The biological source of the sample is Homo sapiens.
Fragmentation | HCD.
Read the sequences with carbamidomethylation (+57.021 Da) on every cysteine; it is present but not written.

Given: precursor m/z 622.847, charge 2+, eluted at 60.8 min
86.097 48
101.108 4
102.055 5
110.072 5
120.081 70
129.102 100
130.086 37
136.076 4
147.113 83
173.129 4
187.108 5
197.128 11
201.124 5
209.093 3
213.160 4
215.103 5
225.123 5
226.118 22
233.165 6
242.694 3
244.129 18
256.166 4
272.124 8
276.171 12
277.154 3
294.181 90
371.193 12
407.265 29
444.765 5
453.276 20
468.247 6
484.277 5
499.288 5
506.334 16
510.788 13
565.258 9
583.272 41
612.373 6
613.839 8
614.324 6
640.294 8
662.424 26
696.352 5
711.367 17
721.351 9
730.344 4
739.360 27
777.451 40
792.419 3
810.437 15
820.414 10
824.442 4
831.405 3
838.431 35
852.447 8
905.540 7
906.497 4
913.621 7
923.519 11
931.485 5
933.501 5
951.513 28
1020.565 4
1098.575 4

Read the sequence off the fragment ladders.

A neutral mass of 1243.679 Da follows from the precursor at m/z 622.847 with charge 2+.

The y ladder begins at 19.018 (water plus a proton) and is read from the C-terminus:
y1 147.113: +128.095 = K
y2 294.181: +147.068 = F
y3 407.265: +113.084 = L/I
y4 506.334: +99.069 = V
y 662.424: +156.090 = possibly R, or G + V (order not shown)
y 777.451: +115.027 = D
y 905.540: +128.089 = K
y 1020.565: +115.025 = D
Difference between MH+ and the last y ion: 224.12 = a stretch of undetermined residues

In the b series, reading runs from the N-terminus and begins at a proton (1.007):
b 225.123: +224.116 = a stretch of undetermined residues
b 468.247: +243.124 = possibly D + K, or R + S (order not shown)
b 583.272: +115.025 = D
b 640.294: +57.022 = G
b 739.360: +99.066 = V
b 838.431: +99.071 = V
b 951.513: +113.082 = L/I
b 1098.575: +147.062 = F
From: last b ion; to: whole peptide (MH+ - H2O); difference: 128.10 = K

What the steps support is {224.116}DKDGVVLFK; they leave the rest open. Mass does not tell L from I, so L stands for either.

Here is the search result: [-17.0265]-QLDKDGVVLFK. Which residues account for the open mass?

Gap 224.116 -> [-17.0265]-QL (224.116)
The whole peptide comes to 1243.681 Da, against 1243.679 measured.

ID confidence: 99%
Fragment ions: Imm-L/I at 86.097 | Imm-K at 101.108 | Imm-F at 120.081 | y(1)-H2O at 129.102 | y(1)-NH3 at 130.086 | y(1) at 147.113 | a(2) at 197.128 | int VL at 213.160 | b(2) at 225.123 | int DK at 244.129 | int GVV at 256.166 | int DGV at 272.124 | y(2)-H2O at 276.171 | y(2)-NH3 at 277.154 | y(2) at 294.181 | int DGVV at 371.193 | y(3) at 407.265 | y(8)-NH3 2+ at 444.765 | y(8) 2+ at 453.276 | b(4) at 468.247 | y(4) at 506.334 | y(9) 2+ at 510.788 | b(5)-H2O at 565.258 | b(5) at 583.272 | precursor-H2O 2+ at 613.839 | b(6) at 640.294 | y(6) at 662.424 | a(7) at 711.367 | b(7)-H2O at 721.351 | b(7) at 739.360 | y(7) at 777.451 | a(8) at 810.437 | b(8)-H2O at 820.414 | b(8) at 838.431 | y(8) at 905.540 | a(9) at 923.519 | b(9)-H2O at 933.501 | b(9) at 951.513 | y(9) at 1020.565 | b(10) at 1098.575